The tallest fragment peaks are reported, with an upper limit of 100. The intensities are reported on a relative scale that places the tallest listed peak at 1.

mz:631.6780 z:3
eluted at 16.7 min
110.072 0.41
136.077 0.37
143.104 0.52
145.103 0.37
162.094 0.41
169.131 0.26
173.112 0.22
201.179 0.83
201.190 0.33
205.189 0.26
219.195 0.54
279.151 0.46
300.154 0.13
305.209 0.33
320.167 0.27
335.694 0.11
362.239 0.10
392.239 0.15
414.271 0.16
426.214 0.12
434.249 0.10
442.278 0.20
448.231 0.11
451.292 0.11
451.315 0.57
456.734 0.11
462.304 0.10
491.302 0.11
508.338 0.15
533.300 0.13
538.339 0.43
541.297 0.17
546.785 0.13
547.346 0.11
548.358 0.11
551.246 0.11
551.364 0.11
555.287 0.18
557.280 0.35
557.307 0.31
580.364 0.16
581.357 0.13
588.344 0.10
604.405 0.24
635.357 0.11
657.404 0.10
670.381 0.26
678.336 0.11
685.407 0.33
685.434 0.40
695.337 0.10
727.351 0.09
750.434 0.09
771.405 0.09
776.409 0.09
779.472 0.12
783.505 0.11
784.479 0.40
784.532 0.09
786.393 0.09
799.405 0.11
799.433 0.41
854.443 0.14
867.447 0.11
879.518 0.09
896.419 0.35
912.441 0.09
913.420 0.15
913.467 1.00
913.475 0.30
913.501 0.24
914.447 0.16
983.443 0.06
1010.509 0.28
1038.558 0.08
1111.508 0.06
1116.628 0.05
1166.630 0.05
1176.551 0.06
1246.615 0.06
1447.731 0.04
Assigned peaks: 110.072 Imm-H, 279.151 b_2²⁺, 305.209 intact tag, 335.694 b_3²⁺, 414.271 a_1, 442.278 b_1, 448.231 b_5-H2O²⁺, 451.315 y_1, 538.339 y_2, 546.785 b_7-NH3²⁺, 555.287 b_7²⁺, 557.307 b_2, 670.381 b_3, 685.407 y_3, 784.479 y_4, 799.433 b_4, 896.419 b_5-NH3, 913.467 b_5, 1010.509 b_6
Possible sequences:
* [+304.2054]-HDLENPVVFSK[+304.2054] (near certain, 99%)
Monoisotopic mass: 1892.0617 Da | Intensity explained: 38% | Bonds covered: 10 of 10 | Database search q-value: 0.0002

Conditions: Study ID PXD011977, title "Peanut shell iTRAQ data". Source species: Arachis hypogaea. Sample details: run type: fraction series; material: shell; extract: high-pH reversed-phase peptide fraction; itraq channels: mixed treatment conditions. Cleaved with trypsin. The data come from TripleTOF 5600.